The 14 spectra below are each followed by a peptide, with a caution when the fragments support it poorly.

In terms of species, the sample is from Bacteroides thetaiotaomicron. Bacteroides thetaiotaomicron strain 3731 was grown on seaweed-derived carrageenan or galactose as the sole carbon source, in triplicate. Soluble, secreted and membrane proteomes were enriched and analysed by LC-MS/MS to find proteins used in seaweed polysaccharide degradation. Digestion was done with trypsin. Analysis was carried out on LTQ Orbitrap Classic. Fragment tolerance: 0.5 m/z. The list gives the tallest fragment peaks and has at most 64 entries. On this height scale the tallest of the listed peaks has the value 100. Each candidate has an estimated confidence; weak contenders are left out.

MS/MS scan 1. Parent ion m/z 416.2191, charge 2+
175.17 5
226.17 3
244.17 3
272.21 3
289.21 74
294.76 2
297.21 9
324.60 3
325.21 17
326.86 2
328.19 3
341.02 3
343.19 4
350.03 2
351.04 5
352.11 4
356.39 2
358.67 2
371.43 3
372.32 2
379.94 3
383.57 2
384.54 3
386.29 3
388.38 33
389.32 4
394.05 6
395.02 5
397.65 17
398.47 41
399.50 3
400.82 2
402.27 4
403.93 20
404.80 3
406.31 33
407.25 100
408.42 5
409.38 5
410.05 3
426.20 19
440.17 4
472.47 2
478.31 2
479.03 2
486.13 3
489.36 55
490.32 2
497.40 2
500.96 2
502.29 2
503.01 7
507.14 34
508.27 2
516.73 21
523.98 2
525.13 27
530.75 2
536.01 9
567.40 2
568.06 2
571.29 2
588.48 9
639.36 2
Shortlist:
- ENVTVNR - 99%
Precursor error: -1.2 ppm
Cleavages seen: 5 of 6
Species: Bacteroides thetaiotaomicron
Order not fixed by the main ion series: E1-N2
Peak labels:
| m/z | ion |
|---|---|
| 175.17 | y1 |
| 226.17 | b2-18 |
| 244.17 | b2 |
| 272.21 | y2-17 |
| 289.21 | y2 |
| 325.21 | b3-18 |
| 343.19 | b3 |
| 388.38 | y3 |
| 389.32 | y3 M+1 |
| 407.25 | parent-18^2+ |
| 426.20 | b4-18 |
| 489.36 | y4 |
| 490.32 | y4 M+1 |
| 588.48 | y5 |
| 639.36 | b6-18 |

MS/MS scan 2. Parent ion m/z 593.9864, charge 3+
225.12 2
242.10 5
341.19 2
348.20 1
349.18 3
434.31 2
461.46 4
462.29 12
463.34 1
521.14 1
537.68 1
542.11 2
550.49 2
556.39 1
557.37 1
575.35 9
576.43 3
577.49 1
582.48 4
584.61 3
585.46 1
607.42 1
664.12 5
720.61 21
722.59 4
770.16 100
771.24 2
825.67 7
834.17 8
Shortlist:
- IQVILNTWYGGEMKK - 90%
Precursor error: -0.9 ppm
Cleavages seen: 4 of 14
Species: Bacteroides thetaiotaomicron
Order not fixed by the main ion series: L5-K15
Peak labels:
| m/z | ion |
|---|---|
| 242.10 | b2 |
| 341.19 | b3 |
| 575.35 | y5-17 |
| 576.43 | y5-17 M+1 |
| 664.12 | y11^2+ |
| 720.61 | y12^2+ |
| 770.16 | y13^2+ |
| 834.17 | y14^2+ |

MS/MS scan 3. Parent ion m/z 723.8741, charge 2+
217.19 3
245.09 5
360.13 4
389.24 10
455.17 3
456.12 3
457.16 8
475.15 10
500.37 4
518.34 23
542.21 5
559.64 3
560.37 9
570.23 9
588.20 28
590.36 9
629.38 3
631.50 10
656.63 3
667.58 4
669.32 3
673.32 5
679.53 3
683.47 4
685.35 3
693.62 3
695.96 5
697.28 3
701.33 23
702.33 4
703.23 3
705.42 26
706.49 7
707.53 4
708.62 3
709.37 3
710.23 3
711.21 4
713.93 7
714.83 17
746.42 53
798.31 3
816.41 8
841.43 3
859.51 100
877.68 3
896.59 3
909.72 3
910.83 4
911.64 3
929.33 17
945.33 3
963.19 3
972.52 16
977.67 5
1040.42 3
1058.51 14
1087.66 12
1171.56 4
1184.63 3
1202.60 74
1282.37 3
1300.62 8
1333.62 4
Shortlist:
- IMDDIIDLELEK - 99%
Precursor error: +0.9 ppm
Cleavages seen: 11 of 11
Order not fixed by the main ion series: none
Peak labels:
| m/z | ion |
|---|---|
| 217.19 | a2 |
| 245.09 | b2 |
| 360.13 | b3 |
| 389.24 | y3 |
| 457.16 | b4-18 |
| 475.15 | b4 |
| 518.34 | y4 |
| 560.37 | a5 |
| 570.23 | b5-18 |
| 588.20 | b5 |
| 631.50 | y5 |
| 673.32 | a6 |
| 683.47 | b6-18 |
| 701.33 | b6 |
| 702.33 | b6 M+1 |
| 714.83 | parent-18^2+ |
| 746.42 | y6 |
| 798.31 | b7-18 |
| 816.41 | b7 |
| 841.43 | y7-18 |
| 859.51 | y7 |
| 929.33 | b8 |
| 972.52 | y8 |
| 1040.42 | b9-18 |
| 1058.51 | b9 |
| 1087.66 | y9 |
| 1171.56 | b10 |
| 1184.63 | y10-18 |
| 1202.60 | y10 |
| 1300.62 | b11 |
| 1333.62 | y11 |

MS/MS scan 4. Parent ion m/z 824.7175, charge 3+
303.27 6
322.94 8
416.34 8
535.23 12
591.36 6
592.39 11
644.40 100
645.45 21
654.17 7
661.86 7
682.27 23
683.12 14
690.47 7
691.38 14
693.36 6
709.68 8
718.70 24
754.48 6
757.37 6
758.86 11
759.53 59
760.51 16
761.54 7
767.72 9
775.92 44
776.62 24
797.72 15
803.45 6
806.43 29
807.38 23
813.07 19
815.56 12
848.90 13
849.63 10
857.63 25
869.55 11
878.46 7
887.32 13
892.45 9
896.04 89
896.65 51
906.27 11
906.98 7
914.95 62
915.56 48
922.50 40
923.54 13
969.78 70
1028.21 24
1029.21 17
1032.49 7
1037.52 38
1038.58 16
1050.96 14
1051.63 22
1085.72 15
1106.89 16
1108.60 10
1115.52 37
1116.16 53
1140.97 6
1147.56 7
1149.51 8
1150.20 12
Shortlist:
- IEEYFPVKDENADYDPMLQR - 99%
Precursor error: -0.3 ppm
Cleavages seen: 13 of 19
Species: Bacteroides thetaiotaomicron
Order not fixed by the main ion series: I1-E2, P6-V7, K8-N11, P16-M17
Peak labels:
| m/z | ion |
|---|---|
| 303.27 | y2 |
| 322.94 | y5^2+ |
| 416.34 | y3 |
| 535.23 | b4 |
| 644.40 | y5 |
| 645.45 | y5 M+1 |
| 682.27 | b5 |
| 718.70 | b12^2+ |
| 759.53 | y6 |
| 760.51 | y6 M+1 |
| 775.92 | b13^2+ |
| 857.63 | b14^2+ |
| 878.46 | b7 |
| 896.04 | y15^2+ |
| 914.95 | b15^2+ |
| 922.50 | y7 |
| 923.54 | y7 M+1 |
| 969.78 | y16^2+ |
| 1037.52 | y8 |
| 1038.58 | y8 M+1 |
| 1050.96 | y17^2+ |
| 1085.72 | b18^2+ |
| 1108.60 | y9 |
| 1115.52 | y18^2+ |
| 1149.51 | b19^2+ |

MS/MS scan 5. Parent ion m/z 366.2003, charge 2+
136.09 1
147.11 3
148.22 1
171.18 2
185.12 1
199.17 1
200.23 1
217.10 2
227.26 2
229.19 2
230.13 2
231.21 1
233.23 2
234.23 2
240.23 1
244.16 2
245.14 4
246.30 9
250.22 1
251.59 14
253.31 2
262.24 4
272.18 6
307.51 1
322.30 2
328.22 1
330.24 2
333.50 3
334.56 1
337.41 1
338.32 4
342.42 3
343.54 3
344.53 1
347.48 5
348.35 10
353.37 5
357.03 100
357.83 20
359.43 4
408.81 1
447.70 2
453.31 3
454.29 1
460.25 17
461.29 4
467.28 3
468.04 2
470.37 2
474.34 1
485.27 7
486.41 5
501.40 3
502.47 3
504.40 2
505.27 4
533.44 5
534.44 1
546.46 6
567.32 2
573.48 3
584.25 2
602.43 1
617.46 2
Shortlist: none found

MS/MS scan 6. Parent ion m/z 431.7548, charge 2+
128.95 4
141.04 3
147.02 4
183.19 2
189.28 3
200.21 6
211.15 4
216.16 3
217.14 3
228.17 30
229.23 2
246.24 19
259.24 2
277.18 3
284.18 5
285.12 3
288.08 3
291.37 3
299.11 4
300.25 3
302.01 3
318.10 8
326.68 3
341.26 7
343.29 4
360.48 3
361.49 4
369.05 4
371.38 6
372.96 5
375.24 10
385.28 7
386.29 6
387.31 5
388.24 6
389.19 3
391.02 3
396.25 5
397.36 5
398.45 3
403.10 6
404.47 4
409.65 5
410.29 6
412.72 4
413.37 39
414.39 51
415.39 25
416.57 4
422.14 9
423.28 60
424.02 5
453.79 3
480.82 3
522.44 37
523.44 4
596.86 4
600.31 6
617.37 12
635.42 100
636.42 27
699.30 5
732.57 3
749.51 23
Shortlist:
- LNFEIVK - 65%
- another sequence or form - 35%
Peak labels:
| m/z | ion |
|---|---|
| 200.21 | a2 |
| 211.15 | b2-17 |
| 228.17 | b2 |
| 246.24 | y2 |
| 341.26 | y3-18 |
| 375.24 | b3 |
| 600.31 | b5-17 |
| 617.37 | b5 |
| 635.42 | y5 |
| 636.42 | y5 M+1 |
| 749.51 | y6 |

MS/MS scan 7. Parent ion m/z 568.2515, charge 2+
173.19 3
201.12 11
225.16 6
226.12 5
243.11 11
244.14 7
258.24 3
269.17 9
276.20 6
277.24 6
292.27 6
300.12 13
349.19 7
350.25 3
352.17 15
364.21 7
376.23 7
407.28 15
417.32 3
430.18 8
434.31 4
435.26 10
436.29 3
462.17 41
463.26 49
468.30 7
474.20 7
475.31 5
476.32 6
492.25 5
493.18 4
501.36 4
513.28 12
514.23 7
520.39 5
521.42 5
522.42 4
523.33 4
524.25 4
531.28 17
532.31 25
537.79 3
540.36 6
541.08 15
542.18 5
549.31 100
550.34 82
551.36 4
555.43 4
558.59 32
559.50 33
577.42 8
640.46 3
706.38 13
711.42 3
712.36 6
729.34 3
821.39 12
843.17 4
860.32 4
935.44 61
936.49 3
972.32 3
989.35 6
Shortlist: unknown

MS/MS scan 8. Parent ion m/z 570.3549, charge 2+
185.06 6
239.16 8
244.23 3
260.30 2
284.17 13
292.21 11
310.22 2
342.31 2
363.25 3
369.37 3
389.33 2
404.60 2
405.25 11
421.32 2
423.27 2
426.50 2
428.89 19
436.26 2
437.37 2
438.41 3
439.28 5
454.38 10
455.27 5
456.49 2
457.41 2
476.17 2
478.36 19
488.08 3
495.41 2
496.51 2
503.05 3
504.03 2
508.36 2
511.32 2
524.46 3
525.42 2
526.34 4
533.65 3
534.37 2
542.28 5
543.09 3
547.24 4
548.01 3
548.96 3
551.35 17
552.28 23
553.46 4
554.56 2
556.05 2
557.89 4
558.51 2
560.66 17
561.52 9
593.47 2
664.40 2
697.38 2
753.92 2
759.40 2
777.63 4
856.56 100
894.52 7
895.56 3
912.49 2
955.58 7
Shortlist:
- ALVPVIAISEK - 95%
Precursor error: -0.8 ppm
Cleavages seen: 5 of 10
Order not fixed by the main ion series: A1-L2, P4-I6, S9-K11
Peak labels:
| m/z | ion |
|---|---|
| 185.06 | b2 |
| 284.17 | b3 |
| 428.89 | y8^2+ |
| 478.36 | y9^2+ |
| 547.24 | y5 |
| 593.47 | b6 |
| 664.40 | b7 |
| 777.63 | b8 |
| 856.56 | y8 |
| 955.58 | y9 |

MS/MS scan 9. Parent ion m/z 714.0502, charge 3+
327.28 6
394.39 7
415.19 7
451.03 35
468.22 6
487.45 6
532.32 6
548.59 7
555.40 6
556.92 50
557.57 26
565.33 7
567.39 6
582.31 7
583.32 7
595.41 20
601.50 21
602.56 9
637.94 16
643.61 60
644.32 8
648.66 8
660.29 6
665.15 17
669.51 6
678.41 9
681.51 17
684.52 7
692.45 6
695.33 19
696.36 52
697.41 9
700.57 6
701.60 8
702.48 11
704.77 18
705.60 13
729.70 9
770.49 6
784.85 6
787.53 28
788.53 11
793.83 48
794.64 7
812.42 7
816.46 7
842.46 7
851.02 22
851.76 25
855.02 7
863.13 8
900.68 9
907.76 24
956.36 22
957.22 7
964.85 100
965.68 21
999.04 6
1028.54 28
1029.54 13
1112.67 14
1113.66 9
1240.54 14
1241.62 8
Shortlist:
- VINLDKESEPDIWNAIKR - 99%
Precursor error: -1.7 ppm
Cleavages seen: 12 of 17
Species: Bacteroides thetaiotaomicron
Order not fixed by the main ion series: V1-I2, S8-E9, P10-D11, I16-R18
Peak labels:
| m/z | ion |
|---|---|
| 327.28 | b3 |
| 394.39 | y6^2+ |
| 451.03 | y7^2+ |
| 487.45 | y4 |
| 555.40 | b5 |
| 556.92 | y9^2+ |
| 583.32 | y5-18 |
| 601.50 | y5 |
| 602.56 | y5 M+1 |
| 643.61 | y16^3+ |
| 665.15 | y11^2+ |
| 729.70 | y12^2+ |
| 787.53 | y6 |
| 788.53 | y6 M+1 |
| 793.83 | y13^2+ |
| 812.42 | b7 |
| 851.02 | y14^2+ |
| 863.13 | b15^2+ |
| 900.68 | y7 |
| 907.76 | y15^2+ |
| 964.85 | y16^2+ |
| 1028.54 | b9 |
| 1029.54 | b9 M+1 |
| 1112.67 | y9 |
| 1113.66 | y9 M+1 |
| 1240.54 | b11 |

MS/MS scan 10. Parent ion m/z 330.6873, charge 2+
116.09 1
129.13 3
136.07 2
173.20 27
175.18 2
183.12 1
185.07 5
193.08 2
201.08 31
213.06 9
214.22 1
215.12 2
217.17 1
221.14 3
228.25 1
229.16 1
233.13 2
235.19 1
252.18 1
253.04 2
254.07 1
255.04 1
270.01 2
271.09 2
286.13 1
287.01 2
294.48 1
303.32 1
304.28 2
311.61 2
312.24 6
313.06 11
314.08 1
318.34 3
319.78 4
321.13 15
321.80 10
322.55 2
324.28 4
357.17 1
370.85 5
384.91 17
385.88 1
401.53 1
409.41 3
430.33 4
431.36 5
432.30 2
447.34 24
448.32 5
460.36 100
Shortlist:
- DGGGVKK - 60%
- another sequence or form - 40%
Peak labels:
| m/z | ion |
|---|---|
| 129.13 | y1-18 |
| 173.20 | b2 |
| 213.06 | b3-17 |
| 321.80 | parent-18^2+ |
| 431.36 | y4 |

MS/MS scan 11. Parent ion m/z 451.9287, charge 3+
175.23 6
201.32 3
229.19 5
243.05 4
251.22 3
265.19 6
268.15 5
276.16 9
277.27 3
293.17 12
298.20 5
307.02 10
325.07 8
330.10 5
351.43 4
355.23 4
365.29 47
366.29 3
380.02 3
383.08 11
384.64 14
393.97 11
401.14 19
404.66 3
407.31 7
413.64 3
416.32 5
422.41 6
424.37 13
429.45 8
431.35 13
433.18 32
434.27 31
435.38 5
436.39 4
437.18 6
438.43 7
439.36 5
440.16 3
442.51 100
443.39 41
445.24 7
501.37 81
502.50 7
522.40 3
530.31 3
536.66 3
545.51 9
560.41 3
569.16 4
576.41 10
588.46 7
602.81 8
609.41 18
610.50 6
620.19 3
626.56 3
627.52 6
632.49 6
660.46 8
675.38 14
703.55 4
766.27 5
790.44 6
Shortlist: unknown

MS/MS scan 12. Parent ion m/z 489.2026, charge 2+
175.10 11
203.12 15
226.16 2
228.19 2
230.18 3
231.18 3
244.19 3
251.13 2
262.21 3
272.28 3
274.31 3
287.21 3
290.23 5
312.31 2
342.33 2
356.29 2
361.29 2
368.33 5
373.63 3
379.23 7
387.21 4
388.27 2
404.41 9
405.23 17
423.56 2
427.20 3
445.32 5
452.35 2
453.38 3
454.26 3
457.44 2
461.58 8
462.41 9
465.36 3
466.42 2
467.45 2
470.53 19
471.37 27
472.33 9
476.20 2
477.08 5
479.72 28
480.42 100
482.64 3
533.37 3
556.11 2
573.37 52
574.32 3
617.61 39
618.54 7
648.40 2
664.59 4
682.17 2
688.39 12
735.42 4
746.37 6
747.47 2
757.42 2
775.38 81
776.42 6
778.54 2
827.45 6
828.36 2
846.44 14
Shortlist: not identified

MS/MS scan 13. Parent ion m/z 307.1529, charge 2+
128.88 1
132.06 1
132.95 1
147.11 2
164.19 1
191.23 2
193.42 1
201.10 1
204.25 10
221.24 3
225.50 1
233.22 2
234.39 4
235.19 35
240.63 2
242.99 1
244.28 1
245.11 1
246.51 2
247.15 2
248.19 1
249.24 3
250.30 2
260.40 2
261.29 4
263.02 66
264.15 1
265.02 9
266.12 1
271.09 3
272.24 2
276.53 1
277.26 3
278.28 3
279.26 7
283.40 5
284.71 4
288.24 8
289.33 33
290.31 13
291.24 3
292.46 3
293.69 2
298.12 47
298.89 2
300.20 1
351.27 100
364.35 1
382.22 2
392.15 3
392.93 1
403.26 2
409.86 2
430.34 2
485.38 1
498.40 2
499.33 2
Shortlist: unassigned

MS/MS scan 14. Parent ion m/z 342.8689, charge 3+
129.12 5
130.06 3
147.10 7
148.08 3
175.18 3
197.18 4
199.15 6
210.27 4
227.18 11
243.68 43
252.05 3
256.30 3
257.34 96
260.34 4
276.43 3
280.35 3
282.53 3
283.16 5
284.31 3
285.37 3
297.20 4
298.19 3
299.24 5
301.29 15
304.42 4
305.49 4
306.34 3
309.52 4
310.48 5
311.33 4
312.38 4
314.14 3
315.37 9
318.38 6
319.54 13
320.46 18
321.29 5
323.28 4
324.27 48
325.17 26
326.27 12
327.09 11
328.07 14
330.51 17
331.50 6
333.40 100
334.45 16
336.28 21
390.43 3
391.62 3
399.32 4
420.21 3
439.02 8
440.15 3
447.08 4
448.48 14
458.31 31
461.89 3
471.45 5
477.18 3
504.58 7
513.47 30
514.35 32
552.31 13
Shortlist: unidentified